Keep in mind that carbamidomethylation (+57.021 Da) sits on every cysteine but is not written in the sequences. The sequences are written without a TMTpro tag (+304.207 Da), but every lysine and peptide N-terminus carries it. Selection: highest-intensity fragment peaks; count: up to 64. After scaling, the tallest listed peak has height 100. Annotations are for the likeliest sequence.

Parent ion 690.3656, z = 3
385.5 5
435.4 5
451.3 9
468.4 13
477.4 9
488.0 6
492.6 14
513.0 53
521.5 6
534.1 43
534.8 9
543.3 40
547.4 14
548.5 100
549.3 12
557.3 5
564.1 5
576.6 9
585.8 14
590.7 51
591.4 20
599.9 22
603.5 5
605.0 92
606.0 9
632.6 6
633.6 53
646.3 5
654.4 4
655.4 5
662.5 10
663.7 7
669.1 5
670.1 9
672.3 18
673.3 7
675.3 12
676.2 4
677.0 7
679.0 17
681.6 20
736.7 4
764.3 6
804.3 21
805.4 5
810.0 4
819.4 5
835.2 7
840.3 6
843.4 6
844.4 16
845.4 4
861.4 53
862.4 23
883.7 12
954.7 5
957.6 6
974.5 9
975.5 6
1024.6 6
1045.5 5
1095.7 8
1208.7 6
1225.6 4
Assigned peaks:
b8++ 548.5
b9++ 605.0
b10++ 633.6
y7+ 861.4
b7++ 513.0
y7+ 13C 862.4
y6+ 804.3
y7-NH3+ 844.4
y4+ 547.4
b14++ 883.7
y5+ 675.3
b6++ 477.4
y8+ 974.5
b8+ 1095.7
y8++ 488.0
b7+ 1024.6
y7-H2O+ 843.4
y8+ 13C 975.5
b9+ 1208.7
y6+ 13C 805.4
y9+ 1045.5
b13-H2O++ 810.0
a3+ 654.4
y5+ 13C 676.2
y7-NH3+ 13C 845.4
ID: LTYGTIAAIGEQNEER, good
Modifications: only the fixed ones; Error: -0.6 ppm; Cleavages seen: 8 of 15; Taxon: Homo sapiens; Residues the ladder does not order: L1-I6, N13-E14, E15-R16

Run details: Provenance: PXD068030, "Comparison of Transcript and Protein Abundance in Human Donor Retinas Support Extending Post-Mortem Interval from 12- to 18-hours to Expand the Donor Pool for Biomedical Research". The material is from Homo sapiens. Experimental condition: material: retina (macular punch inferior to fovea); mixed in multiplex: post-mortem interval 12 h and 18 h, 7 donors; fraction: high pH fraction 23% acetonitrile. Digestion enzyme: trypsin. Acquisition details: instrument Orbitrap Eclipse, fragmentation CID. Fragment masses are of low resolution, good to about 0.5 m/z.